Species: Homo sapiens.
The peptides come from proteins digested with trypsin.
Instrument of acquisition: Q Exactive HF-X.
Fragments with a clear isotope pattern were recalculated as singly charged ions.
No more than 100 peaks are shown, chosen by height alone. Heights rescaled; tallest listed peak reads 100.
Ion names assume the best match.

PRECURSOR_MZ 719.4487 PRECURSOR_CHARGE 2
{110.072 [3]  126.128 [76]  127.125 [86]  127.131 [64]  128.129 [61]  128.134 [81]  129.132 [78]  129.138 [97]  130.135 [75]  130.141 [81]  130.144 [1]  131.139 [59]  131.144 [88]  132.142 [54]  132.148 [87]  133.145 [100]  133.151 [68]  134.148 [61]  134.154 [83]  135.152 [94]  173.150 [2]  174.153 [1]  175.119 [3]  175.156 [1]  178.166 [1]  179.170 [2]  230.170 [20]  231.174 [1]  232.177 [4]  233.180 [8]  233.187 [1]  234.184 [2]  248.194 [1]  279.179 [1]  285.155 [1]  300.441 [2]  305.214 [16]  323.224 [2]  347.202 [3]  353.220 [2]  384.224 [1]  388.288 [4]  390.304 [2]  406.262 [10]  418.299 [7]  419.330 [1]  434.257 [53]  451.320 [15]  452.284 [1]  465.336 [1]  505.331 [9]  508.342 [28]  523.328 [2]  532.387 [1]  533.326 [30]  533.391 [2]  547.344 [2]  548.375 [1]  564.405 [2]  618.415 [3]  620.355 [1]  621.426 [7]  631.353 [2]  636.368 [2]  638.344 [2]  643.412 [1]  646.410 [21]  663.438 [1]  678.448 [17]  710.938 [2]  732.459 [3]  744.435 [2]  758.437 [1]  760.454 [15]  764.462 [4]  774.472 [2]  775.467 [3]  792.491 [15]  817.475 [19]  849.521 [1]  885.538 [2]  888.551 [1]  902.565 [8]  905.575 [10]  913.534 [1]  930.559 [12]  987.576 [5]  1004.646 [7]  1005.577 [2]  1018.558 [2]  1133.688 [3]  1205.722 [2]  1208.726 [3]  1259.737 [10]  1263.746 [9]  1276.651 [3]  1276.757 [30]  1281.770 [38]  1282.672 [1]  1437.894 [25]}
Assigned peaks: reporter ion (126.13), reporter ion (127.13), reporter ion (127.13), reporter ion (128.13), reporter ion (128.13), reporter ion (129.13), reporter ion (129.14), reporter ion (130.14), reporter ion (130.14), reporter ion (130.14), reporter ion (131.14), reporter ion (131.14), reporter ion (132.14), reporter ion (132.15), reporter ion (133.15), reporter ion (133.15), reporter ion (134.15), reporter ion (134.15), reporter ion (135.15), LNG internal (285.16), tag ion (305.21), VLNG internal (384.22), a1 (406.26), b1 (434.26), y1 (451.32), a2 (505.33), y2 (508.34), b2 (533.33), a3 (618.42), y3 (621.43), b3 (646.41), y4 (678.45), precursor-NH3(2+) (710.94), a4 (732.46), b4 (760.45), y5-NH3 (775.47), y5 (792.49), b5 (817.48), y6-NH3 (888.55), a6 (902.57), y6 (905.58), b6-NH3 (913.53), b6 (930.56), b7 (987.58), y7 (1004.65), precursor (1437.89)
Interpretation: (tmtpro)-EVLNGLGK(tmtpro)
Probability correct: 99%
Formula: C52[13C]14H114N12[15N]4O18 | Calculated monoisotopic mass: 1436.8848 Da | Mass error: -1.4 ppm | Share of listed intensity explained: 89% | Protein match: Amine oxidase [flavin-containing] A (MAOA, P21397) | Protein positions: 458-465 | Species: Homo sapiens | Observed mass: 1436.883 Da | Order taken from the database: none